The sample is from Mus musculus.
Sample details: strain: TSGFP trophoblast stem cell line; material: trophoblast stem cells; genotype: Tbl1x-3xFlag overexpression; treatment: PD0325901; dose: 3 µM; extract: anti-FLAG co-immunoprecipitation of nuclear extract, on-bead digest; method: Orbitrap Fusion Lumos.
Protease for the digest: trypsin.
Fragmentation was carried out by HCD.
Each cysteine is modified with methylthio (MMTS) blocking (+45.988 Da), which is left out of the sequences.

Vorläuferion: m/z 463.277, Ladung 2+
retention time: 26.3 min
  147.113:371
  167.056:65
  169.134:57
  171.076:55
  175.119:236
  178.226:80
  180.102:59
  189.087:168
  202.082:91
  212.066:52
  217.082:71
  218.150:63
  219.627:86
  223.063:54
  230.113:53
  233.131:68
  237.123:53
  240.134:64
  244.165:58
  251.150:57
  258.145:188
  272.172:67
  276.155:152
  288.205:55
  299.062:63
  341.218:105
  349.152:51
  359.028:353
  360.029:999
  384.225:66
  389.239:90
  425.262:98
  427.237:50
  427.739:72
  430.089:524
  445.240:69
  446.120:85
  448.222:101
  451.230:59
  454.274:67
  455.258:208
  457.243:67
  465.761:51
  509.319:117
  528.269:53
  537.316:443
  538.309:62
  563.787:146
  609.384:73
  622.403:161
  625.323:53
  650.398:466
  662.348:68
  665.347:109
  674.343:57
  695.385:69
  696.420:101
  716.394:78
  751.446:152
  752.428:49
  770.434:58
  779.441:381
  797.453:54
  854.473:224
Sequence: RSPPVLEK
Assignment confidence: 0.95
Alternative assignments: none found
Formula: C41H72N12O12
Calculated mass: 924.5393 Da
Backbone bonds with an ion: 4 of 7
Protein's organism: Mus musculus
Identified fragments: {"147.113": "y1", "219.627": "b4 2+", "258.145": "y2-H2O", "276.155": "y2", "389.239": "y3", "454.274": "precursor-H2O 2+", "509.319": "a5", "537.316": "b5", "622.403": "a6", "650.398": "b6", "751.446": "a7", "779.441": "b7"}